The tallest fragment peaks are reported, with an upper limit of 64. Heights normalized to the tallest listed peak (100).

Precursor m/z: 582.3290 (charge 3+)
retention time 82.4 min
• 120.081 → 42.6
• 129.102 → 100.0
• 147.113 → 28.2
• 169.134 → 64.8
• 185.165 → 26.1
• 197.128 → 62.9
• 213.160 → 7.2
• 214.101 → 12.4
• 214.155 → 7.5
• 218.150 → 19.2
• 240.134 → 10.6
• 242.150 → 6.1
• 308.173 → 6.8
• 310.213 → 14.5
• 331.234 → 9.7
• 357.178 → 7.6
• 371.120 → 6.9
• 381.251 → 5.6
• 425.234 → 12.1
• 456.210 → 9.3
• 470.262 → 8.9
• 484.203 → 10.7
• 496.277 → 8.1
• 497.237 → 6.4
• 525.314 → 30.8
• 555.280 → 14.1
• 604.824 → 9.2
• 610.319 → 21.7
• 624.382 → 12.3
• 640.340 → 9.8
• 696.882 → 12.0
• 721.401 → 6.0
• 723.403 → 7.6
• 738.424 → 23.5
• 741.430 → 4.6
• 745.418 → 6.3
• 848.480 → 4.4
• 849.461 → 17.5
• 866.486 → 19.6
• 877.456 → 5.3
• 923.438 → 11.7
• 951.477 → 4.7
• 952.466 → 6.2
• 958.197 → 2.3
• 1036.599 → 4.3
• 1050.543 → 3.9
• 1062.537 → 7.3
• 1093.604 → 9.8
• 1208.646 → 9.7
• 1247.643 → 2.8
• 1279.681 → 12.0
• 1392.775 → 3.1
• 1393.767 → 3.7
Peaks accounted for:
* 129.102 = a2
* 169.134 = int. VP-CO
* 197.128 = int. VP
* 525.314 = y5
* 147.113 = y1
* 185.165 = int. VI-CO
* 738.424 = y7
* 866.486 = y8
* 218.150 = y2
* 849.461 = y8-NH3
* 310.213 = int. PVI
* 624.382 = y6
* 425.234 = y8-NH3^2
* 696.882 = y14^2
* 1279.681 = y13
* 1093.604 = y11
* 640.340 = y13^2
* 1208.646 = y12
* 331.234 = y3
* 604.824 = y12^2
* 496.277 = int. PVIAD
* 357.178 = int. IADG
* 214.155 = int. IQ-CO
* 213.160 = int. VI
* 308.173 = int. GHI
* 242.150 = int. IQ
* 721.401 = y7-NH3
* 381.251 = int. PVIA
* 1036.599 = y10
* 1393.767 = y14 iso1
* 1392.775 = y14
Proposed peptides:
#1 GVPVIADGGIQNVGHIAK, 99%
Backbone bonds with an ion: 12 of 17 | Protein's organism: Homo sapiens | Measured neutral mass: 1743.965 Da | Peptide ends: one end was not made by the enzyme | Order not fixed by the main ion series: G1-V4, G9-I10, G14-H15

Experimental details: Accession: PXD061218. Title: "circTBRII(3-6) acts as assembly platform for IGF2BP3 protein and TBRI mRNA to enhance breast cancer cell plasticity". The sample under study is from Homo sapiens. Proteins were proteolysed with trypsin. Mass spectrometer Orbitrap Exploris 480, fragmentation HCD.